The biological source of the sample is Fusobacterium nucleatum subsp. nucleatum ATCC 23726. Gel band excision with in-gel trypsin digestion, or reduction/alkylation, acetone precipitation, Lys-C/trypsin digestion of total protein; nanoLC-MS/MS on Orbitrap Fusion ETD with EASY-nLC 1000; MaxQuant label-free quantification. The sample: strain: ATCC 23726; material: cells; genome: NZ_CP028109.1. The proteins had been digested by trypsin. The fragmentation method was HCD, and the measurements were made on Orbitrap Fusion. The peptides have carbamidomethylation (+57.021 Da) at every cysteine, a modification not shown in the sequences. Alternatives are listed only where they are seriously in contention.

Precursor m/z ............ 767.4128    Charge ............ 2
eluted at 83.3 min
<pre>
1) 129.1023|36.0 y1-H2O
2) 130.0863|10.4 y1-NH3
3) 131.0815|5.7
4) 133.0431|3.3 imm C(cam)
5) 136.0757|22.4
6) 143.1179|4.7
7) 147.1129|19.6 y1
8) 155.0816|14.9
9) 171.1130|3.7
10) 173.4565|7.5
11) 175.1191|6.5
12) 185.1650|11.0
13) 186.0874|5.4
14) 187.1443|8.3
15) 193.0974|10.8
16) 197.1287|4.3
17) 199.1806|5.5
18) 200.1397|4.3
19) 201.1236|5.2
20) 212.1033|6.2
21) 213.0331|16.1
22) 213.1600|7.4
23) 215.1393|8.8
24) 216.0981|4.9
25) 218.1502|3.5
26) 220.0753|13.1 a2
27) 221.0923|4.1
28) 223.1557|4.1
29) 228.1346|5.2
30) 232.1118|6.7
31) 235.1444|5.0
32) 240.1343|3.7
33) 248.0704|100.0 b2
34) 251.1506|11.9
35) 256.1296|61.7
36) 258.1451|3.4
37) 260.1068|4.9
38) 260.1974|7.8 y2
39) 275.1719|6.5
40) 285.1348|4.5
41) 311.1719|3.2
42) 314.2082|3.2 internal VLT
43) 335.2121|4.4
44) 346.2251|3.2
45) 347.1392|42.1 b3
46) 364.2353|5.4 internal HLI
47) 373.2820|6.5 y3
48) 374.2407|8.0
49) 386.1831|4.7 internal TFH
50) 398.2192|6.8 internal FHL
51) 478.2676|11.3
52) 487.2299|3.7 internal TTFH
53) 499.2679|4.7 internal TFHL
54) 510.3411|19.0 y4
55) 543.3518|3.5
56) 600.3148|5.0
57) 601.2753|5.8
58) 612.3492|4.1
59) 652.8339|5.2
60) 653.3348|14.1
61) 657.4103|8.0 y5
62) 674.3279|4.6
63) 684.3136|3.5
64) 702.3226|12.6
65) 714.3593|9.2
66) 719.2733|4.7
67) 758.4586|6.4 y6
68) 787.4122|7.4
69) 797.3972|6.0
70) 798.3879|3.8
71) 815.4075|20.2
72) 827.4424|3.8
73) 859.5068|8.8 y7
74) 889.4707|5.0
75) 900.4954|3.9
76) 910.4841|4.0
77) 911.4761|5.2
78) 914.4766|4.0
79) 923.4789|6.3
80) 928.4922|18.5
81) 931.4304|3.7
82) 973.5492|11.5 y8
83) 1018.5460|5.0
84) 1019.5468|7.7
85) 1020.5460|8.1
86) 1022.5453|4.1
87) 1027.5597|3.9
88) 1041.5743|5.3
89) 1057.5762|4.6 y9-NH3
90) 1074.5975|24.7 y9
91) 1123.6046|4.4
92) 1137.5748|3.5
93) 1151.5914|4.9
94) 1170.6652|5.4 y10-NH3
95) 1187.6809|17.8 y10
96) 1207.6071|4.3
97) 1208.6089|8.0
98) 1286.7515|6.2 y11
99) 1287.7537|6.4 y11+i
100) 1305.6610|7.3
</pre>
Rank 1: SCVLTNTTFHLIK (confidence 99%)
Elemental formula: C68H112N18O20S | Monoisotopic mass: 1532.8021 Da | Intensity explained: 41% | Bond coverage: 11 of 12 | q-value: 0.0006